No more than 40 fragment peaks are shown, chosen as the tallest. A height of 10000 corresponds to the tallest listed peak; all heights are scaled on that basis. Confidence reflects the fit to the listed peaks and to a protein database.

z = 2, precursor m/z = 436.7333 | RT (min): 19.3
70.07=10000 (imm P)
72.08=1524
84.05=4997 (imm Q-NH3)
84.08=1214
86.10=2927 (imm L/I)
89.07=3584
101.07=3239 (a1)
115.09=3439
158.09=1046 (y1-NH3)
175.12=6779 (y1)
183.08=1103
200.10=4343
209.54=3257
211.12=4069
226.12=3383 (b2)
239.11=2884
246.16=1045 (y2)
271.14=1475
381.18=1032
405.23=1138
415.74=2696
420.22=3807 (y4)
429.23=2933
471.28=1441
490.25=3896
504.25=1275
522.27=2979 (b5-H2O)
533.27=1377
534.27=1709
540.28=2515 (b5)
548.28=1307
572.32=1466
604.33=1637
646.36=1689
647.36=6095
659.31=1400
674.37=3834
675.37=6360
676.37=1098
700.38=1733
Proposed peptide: QPNISSAR (secure)
Mods: none
Chemical formula: C35H61N13O13
Calculated mass: 871.4512 Da
Precursor error: +1.0 ppm
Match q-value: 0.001

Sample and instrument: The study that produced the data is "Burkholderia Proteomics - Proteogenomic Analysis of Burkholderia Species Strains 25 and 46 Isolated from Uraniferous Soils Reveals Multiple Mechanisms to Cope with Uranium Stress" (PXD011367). Source species: Burkholderia sp. H5.7(2011). Sample details: strain: SRS-46; genome: SAMN08567954; material: cells; treatment: untreated (no uranium); dose: 0 µM uranium; time: 1 day; medium: 4 M medium with 0.04% yeast extract. Protein digestion was performed with trypsin. Measured on Q Exactive.